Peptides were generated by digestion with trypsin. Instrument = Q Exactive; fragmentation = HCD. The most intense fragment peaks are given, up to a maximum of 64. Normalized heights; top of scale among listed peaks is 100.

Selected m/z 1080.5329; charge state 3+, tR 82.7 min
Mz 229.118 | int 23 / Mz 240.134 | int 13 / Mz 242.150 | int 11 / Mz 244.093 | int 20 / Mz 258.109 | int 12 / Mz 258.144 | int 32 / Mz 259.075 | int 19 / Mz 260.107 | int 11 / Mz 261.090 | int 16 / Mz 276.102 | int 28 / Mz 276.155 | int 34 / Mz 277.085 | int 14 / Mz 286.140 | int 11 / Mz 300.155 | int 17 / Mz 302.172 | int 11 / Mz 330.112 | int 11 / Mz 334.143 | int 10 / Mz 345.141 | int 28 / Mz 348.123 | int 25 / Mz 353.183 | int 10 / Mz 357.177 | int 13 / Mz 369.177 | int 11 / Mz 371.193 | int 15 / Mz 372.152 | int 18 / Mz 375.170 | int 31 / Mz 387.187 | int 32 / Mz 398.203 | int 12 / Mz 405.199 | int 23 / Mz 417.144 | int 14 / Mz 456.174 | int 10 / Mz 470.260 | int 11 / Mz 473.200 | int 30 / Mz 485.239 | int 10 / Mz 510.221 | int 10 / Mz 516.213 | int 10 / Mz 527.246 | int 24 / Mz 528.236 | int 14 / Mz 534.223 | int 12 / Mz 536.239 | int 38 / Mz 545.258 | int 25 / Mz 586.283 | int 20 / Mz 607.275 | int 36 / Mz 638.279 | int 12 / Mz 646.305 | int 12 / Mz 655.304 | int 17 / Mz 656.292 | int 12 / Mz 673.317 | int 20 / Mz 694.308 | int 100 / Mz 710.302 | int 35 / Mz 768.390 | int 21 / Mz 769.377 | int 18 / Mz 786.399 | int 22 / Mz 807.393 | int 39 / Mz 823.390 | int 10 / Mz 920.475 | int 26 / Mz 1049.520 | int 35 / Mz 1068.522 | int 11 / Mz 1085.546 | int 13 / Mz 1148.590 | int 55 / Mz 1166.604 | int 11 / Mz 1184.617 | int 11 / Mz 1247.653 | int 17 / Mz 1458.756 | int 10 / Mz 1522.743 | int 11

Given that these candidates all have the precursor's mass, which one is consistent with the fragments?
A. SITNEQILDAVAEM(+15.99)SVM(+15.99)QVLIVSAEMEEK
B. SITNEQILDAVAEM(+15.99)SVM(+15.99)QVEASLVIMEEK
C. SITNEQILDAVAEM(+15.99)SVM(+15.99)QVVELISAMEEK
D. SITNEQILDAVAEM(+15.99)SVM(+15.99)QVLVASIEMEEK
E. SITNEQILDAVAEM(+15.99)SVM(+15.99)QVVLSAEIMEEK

C, peptide SITNEQILDAVAEM(+15.99)SVM(+15.99)QVVELISAMEEK.

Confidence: firm, 99%
Peak labels: y6 694.31; y10 1148.59; y7 807.39; y4 536.24; y5 607.28; y9 1049.52; y2 276.16; y3-H2O 387.19; y2-H2O 258.14; int. VM(+15.99)Q 375.17; int. TNEQ 473.20; int. M(+15.99)Q 276.10; int. TNE 345.14; y8 920.48; int. AEM(+15.99) 348.12; b5 545.26; b5-H2O 527.25; y3 405.20; int. LD 229.12; b7 786.40; b7-H2O 768.39; b6 673.32; int. NE 244.09; int. EM(+15.99)-H2O 259.08; b7-NH3 769.38; int. NEQ 372.15; int. LDA 300.16; b6-H2O 655.30; y11 1247.65; int. ME 261.09; int. EQI 371.19; int. EM(+15.99) 277.09; b5-NH3 528.24; b10 1085.55; int. DAVA 357.18; b6-NH3 656.29; int. EQ 258.11; b4-H2O 398.20; y13 1522.74; b10-NH3 1068.52; b3 302.17; int. AEM(+15.99)-H2O 330.11; b11-H2O 1166.60; int. QI 242.15; int. DAV 286.14; int. QILD 470.26; y4-NH3^2+ 260.11; b11 1184.62; int. NEQI 485.24; int. M(+15.99)SV 334.14; y13-CH4SO 1458.76; int. EQI-H2O 353.18